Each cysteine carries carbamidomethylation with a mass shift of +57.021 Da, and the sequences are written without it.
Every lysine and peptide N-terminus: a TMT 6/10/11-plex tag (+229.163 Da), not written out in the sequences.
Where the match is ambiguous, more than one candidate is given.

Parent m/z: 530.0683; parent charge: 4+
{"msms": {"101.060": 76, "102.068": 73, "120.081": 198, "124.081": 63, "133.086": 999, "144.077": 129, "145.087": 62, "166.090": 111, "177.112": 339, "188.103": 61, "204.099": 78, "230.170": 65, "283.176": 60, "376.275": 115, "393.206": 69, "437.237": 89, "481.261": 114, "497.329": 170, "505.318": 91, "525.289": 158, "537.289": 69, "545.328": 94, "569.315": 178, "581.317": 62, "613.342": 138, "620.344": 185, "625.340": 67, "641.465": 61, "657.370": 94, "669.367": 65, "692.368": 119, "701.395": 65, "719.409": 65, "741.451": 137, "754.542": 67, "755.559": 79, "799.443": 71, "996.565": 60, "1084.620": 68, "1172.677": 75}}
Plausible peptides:
1. PGLPFFGQVLLVDEK (prob. 0.99)
Mods: only the fixed ones; Precursor error: +4.9 ppm; Intensity explained: 24%; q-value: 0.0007; Order not shown by the fragments: P1-L3, P4-F5, F6-V9
Fragment assignments: 120.081 [imm. F]; 230.170 [whole tag]; 376.275 [y1+]; 497.329 [b3+]; 505.318 [y2+]; 620.344 [y3+]; 701.395 [y4-H2O+]; 719.409 [y4+]; 741.451 [b5+]; 1172.677 [b9+]

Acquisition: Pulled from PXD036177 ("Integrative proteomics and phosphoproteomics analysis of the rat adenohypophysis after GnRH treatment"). Species: Rattus norvegicus. Sample conditions: material: adenohypophysis; multiplexed conditions: negative control and GnRH (gonadorelin) treated. The protease here was trypsin. Instrument used: Q Exactive HF. Fragmentation used: HCD.